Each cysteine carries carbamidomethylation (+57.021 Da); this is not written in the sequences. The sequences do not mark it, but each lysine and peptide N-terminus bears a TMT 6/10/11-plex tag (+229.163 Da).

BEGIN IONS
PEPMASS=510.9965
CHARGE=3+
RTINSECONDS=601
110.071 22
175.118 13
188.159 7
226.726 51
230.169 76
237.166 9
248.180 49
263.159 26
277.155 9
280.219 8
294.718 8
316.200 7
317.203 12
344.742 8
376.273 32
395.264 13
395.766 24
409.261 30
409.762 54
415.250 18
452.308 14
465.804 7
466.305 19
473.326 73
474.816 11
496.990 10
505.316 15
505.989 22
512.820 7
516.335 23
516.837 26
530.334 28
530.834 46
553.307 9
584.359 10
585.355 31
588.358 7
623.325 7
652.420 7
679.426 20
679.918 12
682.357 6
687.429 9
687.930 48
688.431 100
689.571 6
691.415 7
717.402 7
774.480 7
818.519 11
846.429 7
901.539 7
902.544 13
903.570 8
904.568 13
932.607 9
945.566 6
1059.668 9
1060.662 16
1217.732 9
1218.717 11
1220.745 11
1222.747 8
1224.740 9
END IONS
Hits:
#1 KTELQPK [secure]
Elemental formula: C61[13C]12H126N13[15N]3O18
Mass error: -4.8 ppm
Share of listed intensity explained: 21%
Measured neutral mass: 1529.968 Da
Order taken from the database: K1-T2
Peak labels: y(1) 376.27, y(2) 473.33, y(2)^2 237.17, b(2)^2 344.74, b(3)^2 409.26, b(4)^2 465.80, y(3)-NH3 584.36, precursor-NH3^3 505.32, tag ion 230.17

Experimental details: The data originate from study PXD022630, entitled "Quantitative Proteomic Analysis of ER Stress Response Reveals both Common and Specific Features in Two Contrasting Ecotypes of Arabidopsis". The specimen is from Arabidopsis thaliana. Sample details: material: whole seedlings. Peptides were produced with trypsin as the protease. Instrument: Q Exactive (fragmentation by HCD).